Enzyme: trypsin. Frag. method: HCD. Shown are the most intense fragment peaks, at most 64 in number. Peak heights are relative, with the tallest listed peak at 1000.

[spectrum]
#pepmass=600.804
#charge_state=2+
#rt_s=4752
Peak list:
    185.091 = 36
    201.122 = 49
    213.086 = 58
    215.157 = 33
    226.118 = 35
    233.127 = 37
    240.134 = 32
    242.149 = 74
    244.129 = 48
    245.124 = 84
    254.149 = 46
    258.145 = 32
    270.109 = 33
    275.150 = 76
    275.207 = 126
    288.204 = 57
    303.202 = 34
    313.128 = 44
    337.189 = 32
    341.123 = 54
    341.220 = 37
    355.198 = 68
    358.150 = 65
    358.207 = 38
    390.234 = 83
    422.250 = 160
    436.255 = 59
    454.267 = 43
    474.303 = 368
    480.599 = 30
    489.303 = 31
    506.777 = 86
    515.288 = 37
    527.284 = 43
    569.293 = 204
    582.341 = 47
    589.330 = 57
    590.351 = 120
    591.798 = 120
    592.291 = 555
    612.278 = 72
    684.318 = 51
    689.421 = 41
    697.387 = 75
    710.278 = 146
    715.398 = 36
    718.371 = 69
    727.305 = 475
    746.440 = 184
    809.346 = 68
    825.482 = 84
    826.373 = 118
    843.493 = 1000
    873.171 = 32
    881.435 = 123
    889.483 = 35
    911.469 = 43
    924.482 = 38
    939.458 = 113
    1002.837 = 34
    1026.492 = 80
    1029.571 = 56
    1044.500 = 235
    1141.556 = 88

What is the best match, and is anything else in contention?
{"RYYEDVLSR": "very high, 99%"}

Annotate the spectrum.
mz,ion
474.30,y4
589.33,y5
718.37,y6
881.44,y7
1044.50,y8
612.28,b4
727.31,b5
826.37,b6
939.46,b7
1026.49,b8
245.12,y2-NH3
358.21,y3-NH3
710.28,b5-NH3
809.35,b6-NH3
591.80,p-H2O 2+
592.29,p-NH3 2+
201.12,int. LS

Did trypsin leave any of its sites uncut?
1 found, after R1.

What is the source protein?
Maltokinase (treS, Q8KAR7), residues 822 to 830.

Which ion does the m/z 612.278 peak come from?
The peak at m/z 612.278 is the ion b4, which here means the first 4 residues (RYYE), charge 1+.